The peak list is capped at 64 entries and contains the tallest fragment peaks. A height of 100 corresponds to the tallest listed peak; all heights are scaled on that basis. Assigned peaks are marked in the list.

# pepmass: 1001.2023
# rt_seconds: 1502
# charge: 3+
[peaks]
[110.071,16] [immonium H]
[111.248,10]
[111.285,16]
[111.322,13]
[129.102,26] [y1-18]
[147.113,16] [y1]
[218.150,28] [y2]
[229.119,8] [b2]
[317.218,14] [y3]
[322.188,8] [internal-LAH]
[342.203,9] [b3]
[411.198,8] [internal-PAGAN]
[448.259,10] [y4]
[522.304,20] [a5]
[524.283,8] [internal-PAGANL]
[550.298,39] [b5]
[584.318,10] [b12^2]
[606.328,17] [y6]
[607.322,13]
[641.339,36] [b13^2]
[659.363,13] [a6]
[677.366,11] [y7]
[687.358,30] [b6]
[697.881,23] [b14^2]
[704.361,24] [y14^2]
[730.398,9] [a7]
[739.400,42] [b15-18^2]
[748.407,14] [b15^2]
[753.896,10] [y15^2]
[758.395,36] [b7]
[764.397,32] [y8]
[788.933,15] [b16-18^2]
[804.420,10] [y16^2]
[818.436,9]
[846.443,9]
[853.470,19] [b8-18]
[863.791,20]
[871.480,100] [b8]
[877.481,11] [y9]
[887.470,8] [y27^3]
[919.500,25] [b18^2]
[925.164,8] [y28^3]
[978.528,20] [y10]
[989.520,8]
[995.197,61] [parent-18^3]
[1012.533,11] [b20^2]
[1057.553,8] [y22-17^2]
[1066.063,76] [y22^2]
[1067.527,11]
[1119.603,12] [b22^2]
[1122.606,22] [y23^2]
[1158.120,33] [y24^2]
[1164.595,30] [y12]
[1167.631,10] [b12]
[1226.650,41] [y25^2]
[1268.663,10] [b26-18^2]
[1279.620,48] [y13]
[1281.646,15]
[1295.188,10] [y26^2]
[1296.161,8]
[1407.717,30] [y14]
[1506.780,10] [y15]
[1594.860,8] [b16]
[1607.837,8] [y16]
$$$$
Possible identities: {"EVLAHHAIPAGANLTVKDGETISAGTMVAK": 0.99}
Modified residues: none | Molecular formula: C130H217N37O42S | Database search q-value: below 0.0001 | Source protein: DNA-directed RNA polymerase subunit beta' (rpoC, B2UQY1) | Precursor neutral mass: 3000.585 Da

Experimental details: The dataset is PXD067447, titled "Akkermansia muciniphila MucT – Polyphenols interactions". Source species: Akkermansia muciniphila ATCC BAA-835. Sample details: strain: MucT (ATCC BAA-835); material: cells; medium: basal medium; treatment: vehicle control; time: 21 h. Proteolytic enzyme: trypsin. Instrument: Orbitrap Exploris 480, HCD.